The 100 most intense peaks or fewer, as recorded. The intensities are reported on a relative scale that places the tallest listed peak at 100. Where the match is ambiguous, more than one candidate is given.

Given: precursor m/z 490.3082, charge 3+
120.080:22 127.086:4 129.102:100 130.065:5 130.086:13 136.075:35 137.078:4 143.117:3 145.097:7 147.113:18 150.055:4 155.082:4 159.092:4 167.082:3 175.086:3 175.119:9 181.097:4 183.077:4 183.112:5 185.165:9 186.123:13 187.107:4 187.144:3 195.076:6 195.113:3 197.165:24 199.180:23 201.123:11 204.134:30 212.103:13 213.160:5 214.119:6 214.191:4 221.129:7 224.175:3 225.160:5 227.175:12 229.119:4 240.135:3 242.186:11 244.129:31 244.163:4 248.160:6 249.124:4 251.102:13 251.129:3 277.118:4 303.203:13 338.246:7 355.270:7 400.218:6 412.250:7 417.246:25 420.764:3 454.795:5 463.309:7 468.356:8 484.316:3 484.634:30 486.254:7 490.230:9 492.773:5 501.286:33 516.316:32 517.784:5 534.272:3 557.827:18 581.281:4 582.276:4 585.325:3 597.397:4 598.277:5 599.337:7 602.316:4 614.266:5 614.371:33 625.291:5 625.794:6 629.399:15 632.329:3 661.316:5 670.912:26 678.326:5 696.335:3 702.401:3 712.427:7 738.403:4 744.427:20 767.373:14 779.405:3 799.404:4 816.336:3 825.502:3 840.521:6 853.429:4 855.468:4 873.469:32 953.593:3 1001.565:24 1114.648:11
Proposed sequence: KIILKEDIVNVGK 99%
Modified residues: none | Calculated mass: 1467.9025 Da | Explained intensity: 62% | Backbone bonds with an ion: 12 of 12 | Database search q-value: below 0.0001
Ions assigned:
mz,ion
129.102,y_1-H2O
614.371,y_11²⁺
501.286,y_9²⁺
873.469,y_8
516.316,y_5
204.134,y_2
484.634,precursor-NH3³⁺
670.912,y_12²⁺
417.246,y_4
1001.565,y_9
199.180,int. II-CO
744.427,y_7
557.827,y_10²⁺
147.113,y_1
629.399,y_6
303.203,y_3
130.086,y_1-NH3
186.123,y_2-H2O
227.175,int. II
242.186,b_2
1114.648,y_10
201.123,int. DI-CO
185.165,int. IV-CO
468.356,b_4
486.254,int. LKED
355.270,b_3
412.250,b_7-NH3²⁺
338.246,b_3-NH3
214.119,int. VN
400.218,y_4-NH3
840.521,b_7
225.160,b_2-NH3
492.773,y_9-NH3²⁺
213.160,int. IV
187.107,y_2-NH3
229.119,int. DI
214.191,a_2
420.764,b_7²⁺
224.175,b_2-H2O
484.316,int. ILKE

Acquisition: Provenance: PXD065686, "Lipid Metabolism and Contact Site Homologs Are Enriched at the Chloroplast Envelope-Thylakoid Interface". The sample analysed here came from Lathyrus oleraceus. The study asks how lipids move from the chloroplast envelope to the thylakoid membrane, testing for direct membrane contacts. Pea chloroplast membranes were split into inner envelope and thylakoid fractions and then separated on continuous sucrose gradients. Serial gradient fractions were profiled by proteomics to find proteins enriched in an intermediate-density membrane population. Experimental condition: material: chloroplast membrane fraction; extract: sucrose gradient membrane fraction, in-gel tryptic digest. The digesting enzyme was trypsin. Acquisition instrument: Orbitrap Eclipse.